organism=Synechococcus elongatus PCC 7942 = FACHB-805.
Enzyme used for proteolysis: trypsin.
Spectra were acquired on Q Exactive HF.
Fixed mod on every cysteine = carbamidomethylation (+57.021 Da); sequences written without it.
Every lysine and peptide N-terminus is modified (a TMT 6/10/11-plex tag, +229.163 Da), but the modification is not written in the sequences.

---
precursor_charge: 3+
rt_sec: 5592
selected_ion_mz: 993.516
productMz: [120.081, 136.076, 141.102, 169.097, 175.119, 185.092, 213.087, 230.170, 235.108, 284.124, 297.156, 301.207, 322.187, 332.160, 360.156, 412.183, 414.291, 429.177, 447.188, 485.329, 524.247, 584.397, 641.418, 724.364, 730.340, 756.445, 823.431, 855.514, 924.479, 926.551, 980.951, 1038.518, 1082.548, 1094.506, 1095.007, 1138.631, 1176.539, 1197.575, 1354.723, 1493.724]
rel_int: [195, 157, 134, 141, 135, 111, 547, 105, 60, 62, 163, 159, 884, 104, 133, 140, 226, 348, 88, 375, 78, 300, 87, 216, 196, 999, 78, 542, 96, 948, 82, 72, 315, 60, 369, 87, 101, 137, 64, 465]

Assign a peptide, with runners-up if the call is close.
AIAVGDVAPDFSLPAQDGTTVSLSDFR (99%)

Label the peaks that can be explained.
120.081 imm. F; 141.102 AP-CO internal; 169.097 AP internal; 175.119 y1; 185.092 PD-CO internal; 213.087 PD internal; 230.170 tag ion; 235.108 FS internal; 284.124 APD internal; 297.156 PAQ internal; 301.207 b1; 322.187 y2; 360.156 PDF internal; 412.183 PAQD internal; 414.291 b2; 447.188 PDFS internal; 485.329 b3; 524.247 y4; 584.397 b4; 641.418 b5; 724.364 y6; 756.445 b6; 823.431 y7; 855.514 b7; 924.479 y8; 926.551 b8; 1082.548 y10; 1138.631 b10; 1197.575 y11; 1354.723 b12-H2O; 1493.724 y14

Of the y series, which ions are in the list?
y1, y2, y4, y6, y7, y8, y10, y11 and y14.

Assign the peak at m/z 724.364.
Peak at m/z 724.364, assigned y6: the last 6 residues (SLSDFR), charge 1+.